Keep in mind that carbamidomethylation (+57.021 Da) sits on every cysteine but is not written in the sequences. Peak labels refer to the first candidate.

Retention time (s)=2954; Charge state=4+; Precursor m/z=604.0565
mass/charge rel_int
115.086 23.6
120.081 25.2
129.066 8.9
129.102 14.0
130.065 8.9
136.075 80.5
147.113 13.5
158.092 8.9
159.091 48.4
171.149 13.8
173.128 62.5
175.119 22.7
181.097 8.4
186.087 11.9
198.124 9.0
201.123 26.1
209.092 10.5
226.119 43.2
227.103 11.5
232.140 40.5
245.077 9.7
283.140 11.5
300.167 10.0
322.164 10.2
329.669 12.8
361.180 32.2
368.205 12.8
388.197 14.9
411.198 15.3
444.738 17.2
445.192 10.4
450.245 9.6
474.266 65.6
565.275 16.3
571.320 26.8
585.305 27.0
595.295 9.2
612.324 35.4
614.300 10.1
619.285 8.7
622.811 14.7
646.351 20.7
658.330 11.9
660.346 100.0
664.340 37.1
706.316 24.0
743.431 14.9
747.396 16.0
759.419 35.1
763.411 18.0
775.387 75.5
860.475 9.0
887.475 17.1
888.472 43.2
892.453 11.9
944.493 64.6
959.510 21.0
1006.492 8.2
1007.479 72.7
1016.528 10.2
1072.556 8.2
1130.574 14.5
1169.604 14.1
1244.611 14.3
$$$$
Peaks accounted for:
mz,ion
175.12,y(1)
232.14,y(2)
361.18,y(3)
181.10,y(3)++
474.27,y(4)
660.35,y(5)
759.42,y(6)
887.48,y(7)
944.49,y(8)
1072.56,y(9)
1169.60,y(10)
585.31,y(10)++
368.21,b(3)
612.32,b(5)
775.39,b(6)
388.20,b(6)++
888.47,b(7)
444.74,b(7)++
959.51,b(8)
1016.53,b(9)
1130.57,b(10)
1244.61,b(11)
622.81,b(11)++
158.09,y(1)-NH3
322.16,y(5)-NH3++
892.45,y(16)-H2O++
595.30,b(5)-NH3
614.30,b(11)-NH3++
747.40,a(6)
860.48,a(7)
129.07,int. AG
186.09,int. QG
198.12,int. PQ-CO
226.12,int. PQ
283.14,int. PQG
411.20,int. PQGQ
120.08,imm(F)
136.08,imm(Y)
159.09,imm(W)
Putative peptide: NPRPFYLAGNNPQGQVWIEGR
P(correct): 99%
Close rivals: -
PTMs: none
Precursor mass error: -4.9 ppm
Share of listed intensity explained: 68%
Bonds covered: 17 of 20
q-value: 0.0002
Precursor neutral mass: 2412.197 Da
Residues whose order the peaks leave open: N1-R3, P4-F5

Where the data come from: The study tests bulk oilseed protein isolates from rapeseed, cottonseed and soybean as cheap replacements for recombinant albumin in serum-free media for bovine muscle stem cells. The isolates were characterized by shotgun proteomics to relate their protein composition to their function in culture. Conditions of this sample: organism: Brassica napus; material: rapeseed protein isolate; extract: alkaline extraction, acid precipitation, soluble at pH 7.2, ultrafiltration 3 kDa. Protein cleavage by trypsin. The fragmentation method was HCD, and the measurements were made on Orbitrap Exploris 480.